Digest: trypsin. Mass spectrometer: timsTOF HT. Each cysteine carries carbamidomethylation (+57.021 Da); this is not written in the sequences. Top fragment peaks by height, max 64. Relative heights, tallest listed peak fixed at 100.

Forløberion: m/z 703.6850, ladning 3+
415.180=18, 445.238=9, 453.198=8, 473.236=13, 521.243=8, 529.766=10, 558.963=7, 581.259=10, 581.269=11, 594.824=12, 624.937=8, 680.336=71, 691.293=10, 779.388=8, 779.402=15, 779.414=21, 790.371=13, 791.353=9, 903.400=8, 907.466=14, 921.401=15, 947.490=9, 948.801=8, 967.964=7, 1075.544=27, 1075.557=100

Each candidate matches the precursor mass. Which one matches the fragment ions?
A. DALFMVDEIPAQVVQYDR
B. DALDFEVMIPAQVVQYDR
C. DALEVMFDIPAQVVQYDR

Selected: B, DALDFEVMIPAQVVQYDR. Matched b and y ions: 7 for A, 10 for B and 7 for C.

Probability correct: 99%
Peak assignments: 415.180 is b4; 445.238 is y7-H2O++; 529.766 is y9-NH3++; 581.269 is y4; 594.824 is y10++; 680.336 is y5; 691.293 is b6; 779.402 is y6; 790.371 is b7; 903.400 is b8-H2O; 907.466 is y7; 921.401 is b8; 1075.557 is y9